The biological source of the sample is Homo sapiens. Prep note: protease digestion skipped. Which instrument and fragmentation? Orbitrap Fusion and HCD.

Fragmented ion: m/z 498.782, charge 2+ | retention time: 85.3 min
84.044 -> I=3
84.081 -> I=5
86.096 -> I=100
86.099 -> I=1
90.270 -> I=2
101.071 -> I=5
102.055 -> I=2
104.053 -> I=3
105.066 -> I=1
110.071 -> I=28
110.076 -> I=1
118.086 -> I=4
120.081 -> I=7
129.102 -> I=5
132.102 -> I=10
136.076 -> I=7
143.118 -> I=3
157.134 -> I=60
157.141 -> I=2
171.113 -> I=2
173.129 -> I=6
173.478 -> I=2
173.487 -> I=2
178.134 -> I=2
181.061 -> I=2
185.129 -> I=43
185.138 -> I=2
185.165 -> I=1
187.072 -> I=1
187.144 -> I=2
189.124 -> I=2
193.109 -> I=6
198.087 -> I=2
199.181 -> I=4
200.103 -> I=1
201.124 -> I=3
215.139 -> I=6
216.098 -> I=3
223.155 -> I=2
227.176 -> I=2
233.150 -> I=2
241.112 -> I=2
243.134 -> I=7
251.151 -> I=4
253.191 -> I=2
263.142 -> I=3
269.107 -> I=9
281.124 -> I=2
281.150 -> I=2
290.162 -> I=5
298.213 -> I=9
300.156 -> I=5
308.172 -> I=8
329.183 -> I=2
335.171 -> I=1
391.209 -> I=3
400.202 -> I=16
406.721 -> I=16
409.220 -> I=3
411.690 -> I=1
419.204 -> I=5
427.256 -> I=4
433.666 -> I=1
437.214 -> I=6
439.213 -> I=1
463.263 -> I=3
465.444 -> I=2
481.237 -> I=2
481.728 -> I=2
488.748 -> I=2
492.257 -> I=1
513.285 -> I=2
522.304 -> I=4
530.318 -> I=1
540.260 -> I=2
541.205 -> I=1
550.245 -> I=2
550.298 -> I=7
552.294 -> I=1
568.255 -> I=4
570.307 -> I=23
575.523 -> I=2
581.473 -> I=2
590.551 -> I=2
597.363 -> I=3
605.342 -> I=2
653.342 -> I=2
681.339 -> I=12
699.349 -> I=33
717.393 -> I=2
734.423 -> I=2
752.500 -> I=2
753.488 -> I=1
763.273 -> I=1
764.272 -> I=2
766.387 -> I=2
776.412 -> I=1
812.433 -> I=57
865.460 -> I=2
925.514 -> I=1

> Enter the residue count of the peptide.
Number of residues: 9.

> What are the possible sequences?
{"ALLEGLHML": 0.99}

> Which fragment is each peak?
imm. E-H2O 84.044
imm. L/I 86.096
imm. E 102.055
imm. M 104.053
imm. H 110.071
y1 132.102
int GL-CO 143.118
a2 157.134
int GL 171.113
b2 185.129
int EG 187.072
int LL-CO 199.181
int LE-CO 215.139
int LH-CO 223.155
int LL 227.176
int HM-CO 241.112
int LE 243.134
int LH 251.151
y2 263.142
int HM 269.107
b3 298.213
int LEG 300.156
int GLH 308.172
y3 400.202
y7++ 406.721
b4 427.256
int EGLH 437.214
int GLHM 439.213
y8++ 463.263
y4 513.285
y5 570.307
b6 597.363
y6-H2O 681.339
y6 699.349
b7 734.423
y7 812.433
b8 865.460
y8 925.514

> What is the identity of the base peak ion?
mz=86.096; ion=imm. L/I; description=the immonium ion of leucine or isoleucine

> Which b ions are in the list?
b2, b3, b4, b6, b7 and b8.